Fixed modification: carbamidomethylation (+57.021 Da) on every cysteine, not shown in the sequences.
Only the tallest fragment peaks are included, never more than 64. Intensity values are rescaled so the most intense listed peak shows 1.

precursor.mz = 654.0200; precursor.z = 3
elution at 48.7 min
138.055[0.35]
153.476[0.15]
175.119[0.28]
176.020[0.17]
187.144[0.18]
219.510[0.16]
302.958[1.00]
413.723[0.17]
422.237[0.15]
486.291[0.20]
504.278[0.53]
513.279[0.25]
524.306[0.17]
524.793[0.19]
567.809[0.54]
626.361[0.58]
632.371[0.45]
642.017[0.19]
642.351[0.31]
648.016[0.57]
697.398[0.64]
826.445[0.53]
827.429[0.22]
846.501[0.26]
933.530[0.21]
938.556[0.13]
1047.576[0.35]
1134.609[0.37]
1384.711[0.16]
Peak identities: b7 at 697.398, b6 at 626.361, prec-H2O 3+ at 648.016, y11 2+ at 567.809, y4 at 504.278, b8 at 826.445, y5 at 632.371, y11 at 1134.609, y10 at 1047.576, y1 at 175.119, y7 at 846.501, b5 at 513.279, y8 at 933.530, b8 2+ at 413.723
Candidate: RAVEGLAESGGSTLKSIER [very high, 99%]
Formula: C81H142N26O30
Monoisotopic mass: 1959.0385 Da
Error: -0.2 ppm
Explained intensity: 60%
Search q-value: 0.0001
Source protein: Histone acetyltransferase KAT6A (KAT6A, Q92794)
Protein's organism: Homo sapiens
Residues whose order the peaks leave open: R1-G5, T13-L14, S16-E18

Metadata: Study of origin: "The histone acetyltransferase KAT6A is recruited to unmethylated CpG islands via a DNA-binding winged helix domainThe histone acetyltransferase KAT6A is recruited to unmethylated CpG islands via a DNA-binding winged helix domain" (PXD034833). Species of origin: Homo sapiens. Affinity purification–mass spectrometry to identify interaction partners of the histone acetyltransferase KAT6A. FLAG-HA-tagged wild-type KAT6A, a winged helix WH1 KQ-AA DNA-binding mutant and a FLAG-HA-GFP control were stably expressed in HEK293 cells and immunoprecipitated, in biological triplicates. The sample: strain: HEK293; material: cells; extract: FLAG immunoprecipitation. Digestion enzyme: trypsin. Measured on Q Exactive HF (HCD).